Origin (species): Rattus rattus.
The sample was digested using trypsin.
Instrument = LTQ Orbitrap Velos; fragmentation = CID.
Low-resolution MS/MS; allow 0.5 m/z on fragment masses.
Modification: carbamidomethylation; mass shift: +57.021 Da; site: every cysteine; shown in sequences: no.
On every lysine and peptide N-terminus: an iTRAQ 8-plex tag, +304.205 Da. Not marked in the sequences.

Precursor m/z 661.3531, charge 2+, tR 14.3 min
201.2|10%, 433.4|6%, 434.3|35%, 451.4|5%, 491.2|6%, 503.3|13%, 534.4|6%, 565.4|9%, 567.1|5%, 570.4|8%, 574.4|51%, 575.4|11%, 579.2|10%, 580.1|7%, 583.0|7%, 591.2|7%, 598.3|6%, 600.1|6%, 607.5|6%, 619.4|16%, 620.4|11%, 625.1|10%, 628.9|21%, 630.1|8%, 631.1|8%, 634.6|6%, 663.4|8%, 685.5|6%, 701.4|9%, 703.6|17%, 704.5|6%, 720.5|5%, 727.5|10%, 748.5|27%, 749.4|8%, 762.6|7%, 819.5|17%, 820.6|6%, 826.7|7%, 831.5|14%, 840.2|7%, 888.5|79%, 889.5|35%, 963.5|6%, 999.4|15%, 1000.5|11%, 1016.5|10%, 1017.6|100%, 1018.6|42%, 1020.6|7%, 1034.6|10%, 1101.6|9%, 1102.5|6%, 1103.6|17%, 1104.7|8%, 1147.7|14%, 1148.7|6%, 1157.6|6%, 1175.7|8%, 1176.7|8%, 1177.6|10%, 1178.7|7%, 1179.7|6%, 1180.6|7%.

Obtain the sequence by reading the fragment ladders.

The precursor at m/z 661.3531 with charge 2+ has a neutral mass of 1320.692 Da.

y series, C-terminal residue first, counted from water plus a proton (19.018):
y(n) 503.3: +484.3 = unidentified residues
y(n) 574.4: +71.1 = A
y(n) 703.6: +129.2 = E
y(n) 831.5: +127.9 = Q
y(n) 888.5: +57.0 = G
From the last y ion to the whole peptide (MH+): 433.2 = E with the terminal +304.21

From a start of one proton (1.007), the b ions read from the N-terminal end:
b1 434.3: +433.3 = E with the terminal +304.21
b2 491.2: +56.9 = G
b3 619.4: +128.2 = Q
b4 748.5: +129.1 = E
b5 819.5: +71.0 = A
b7 963.5: +144.0 = maybe G + S; order not shown
b8 1034.6: +71.1 = A
b9 1147.7: +113.1 = L/I
Going from the last b ion to the whole peptide (MH+ minus water): 156.0 = R

Result: EGQEA[144.0 Da]ALR, incomplete where a mass is shown. Any L could be I.

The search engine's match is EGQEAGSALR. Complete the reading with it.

144.0 Da is GS, whose residues add up to 144.053.
The whole peptide comes to 1320.694 Da, against 1320.692 measured.

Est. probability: 0.99
Labelled peaks: b1 at 434.3; b2 at 491.2; y5 at 503.3; y6 at 574.4; y6 13C at 575.4; b3 at 619.4; y7-H2O at 685.5; y7 at 703.6; y7 13C at 704.5; a4 at 720.5; b4 at 748.5; b4 13C at 749.4; b5 at 819.5; b5 13C at 820.6; y8 at 831.5; y9 at 888.5; y9 13C at 889.5; b7 at 963.5; b8-H2O at 1016.5; b8-NH3 at 1017.6; b8-NH3 13C at 1018.6; b8 at 1034.6; b9 at 1147.7; b9 13C at 1148.7